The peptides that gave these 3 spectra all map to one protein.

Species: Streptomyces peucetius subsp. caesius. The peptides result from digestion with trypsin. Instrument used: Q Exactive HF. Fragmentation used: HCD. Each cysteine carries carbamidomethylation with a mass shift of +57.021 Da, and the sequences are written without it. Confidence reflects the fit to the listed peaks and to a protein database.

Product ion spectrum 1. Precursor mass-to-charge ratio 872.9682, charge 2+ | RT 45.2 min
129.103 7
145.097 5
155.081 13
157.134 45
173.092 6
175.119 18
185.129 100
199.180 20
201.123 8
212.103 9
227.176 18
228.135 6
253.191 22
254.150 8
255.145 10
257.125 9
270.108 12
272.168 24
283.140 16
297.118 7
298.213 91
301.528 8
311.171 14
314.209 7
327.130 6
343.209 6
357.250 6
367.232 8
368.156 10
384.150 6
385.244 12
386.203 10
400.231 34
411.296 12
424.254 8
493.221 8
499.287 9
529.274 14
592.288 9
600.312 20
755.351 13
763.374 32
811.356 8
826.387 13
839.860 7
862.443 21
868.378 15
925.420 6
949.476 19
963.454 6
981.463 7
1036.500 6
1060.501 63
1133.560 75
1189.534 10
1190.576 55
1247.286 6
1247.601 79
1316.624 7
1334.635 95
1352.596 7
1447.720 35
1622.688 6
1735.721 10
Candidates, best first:
#1 AIILSGGPSSVYAEGAPR - 0.99
Assignments: internal-GP 155.081, a2 157.134, y1 175.119, b2 185.129, internal-II-28 199.180, internal-LS 201.123, internal-GGP 212.103, internal-II 227.176, y2-17 255.145, y2 272.168, b3 298.213, internal-ILS 314.209, y3 343.209, y4 400.231, b4 411.296, y5 529.274, y6 600.312, y7 763.374, y8 862.443, y9 949.476, y10 1036.500, y11 1133.560, y12 1190.576, y13 1247.601, y14-18 1316.624, y14 1334.635, y15 1447.720

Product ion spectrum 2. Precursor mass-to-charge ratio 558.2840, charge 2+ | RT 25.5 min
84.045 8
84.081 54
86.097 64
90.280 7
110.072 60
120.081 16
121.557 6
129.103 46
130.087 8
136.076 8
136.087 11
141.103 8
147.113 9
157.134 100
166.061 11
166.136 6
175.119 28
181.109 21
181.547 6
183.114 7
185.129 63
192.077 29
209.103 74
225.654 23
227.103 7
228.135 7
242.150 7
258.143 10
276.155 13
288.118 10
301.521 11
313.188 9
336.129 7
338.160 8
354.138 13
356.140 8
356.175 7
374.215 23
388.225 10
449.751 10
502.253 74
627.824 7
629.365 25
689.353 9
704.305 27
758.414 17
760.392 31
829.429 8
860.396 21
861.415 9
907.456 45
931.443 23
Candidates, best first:
#1 ALAGVSDPEEK - 0.99
Assignments: imm E-18 84.045, imm K-17 84.081, imm L/I 86.097, y1-18 129.103, y1-17 130.087, y1 147.113, a2 157.134, b2 185.129, internal-AGV 228.135, internal-LAG 242.150, y2-18 258.143, y2 276.155, b4 313.188, y4 502.253, y6 704.305, y8 860.396, y9 931.443

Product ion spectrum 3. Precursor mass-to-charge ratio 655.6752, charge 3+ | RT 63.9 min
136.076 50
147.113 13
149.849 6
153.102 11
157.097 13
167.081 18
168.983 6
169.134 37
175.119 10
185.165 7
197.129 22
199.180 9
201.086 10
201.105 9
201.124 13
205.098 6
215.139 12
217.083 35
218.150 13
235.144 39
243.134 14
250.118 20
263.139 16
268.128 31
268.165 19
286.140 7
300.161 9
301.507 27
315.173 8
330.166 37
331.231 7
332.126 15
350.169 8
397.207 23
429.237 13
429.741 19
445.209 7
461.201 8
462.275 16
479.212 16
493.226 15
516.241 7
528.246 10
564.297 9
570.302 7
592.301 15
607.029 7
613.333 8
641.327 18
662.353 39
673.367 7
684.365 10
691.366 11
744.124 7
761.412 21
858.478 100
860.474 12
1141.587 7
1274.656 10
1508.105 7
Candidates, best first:
#1 VYSEIVPSTMPVAEMLAK - 0.99
Assignments: imm Y 136.076, y1 147.113, internal-VP-28 169.134, internal-VP 197.129, internal-AE 201.086, y2-17 201.124, internal-EI-28 215.139, internal-SE 217.083, y2 218.150, a2 235.144, internal-EI 243.134, b2 263.139, internal-PST-18 268.128, internal-PVA 268.165, internal-PST 286.140, internal-SEI 330.166, y3 331.231, internal-AEM 332.126, b3 350.169, internal-PVAE 397.207, internal-SEIV 429.237, y8(2+) 429.741, internal-AEML 445.209, b4-18 461.201, y4 462.275, b4 479.212, internal-YSEI 493.226, internal-PVAEM 528.246, b5 592.301, y6 662.353, b6-18 673.367, b6 691.366, y7 761.412, y8 858.478, y12 1274.656

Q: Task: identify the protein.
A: GMP synthase [glutamine-hydrolyzing] (guaA, A0ABY6IA81).

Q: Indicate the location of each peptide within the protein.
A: VYSEIVPSTMPVAEMLAK (34-51), AIILSGGPSSVYAEGAPR (55-72), ALAGVSDPEEK (292-302).

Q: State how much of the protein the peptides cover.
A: A total of 47 of 526 residues (9%).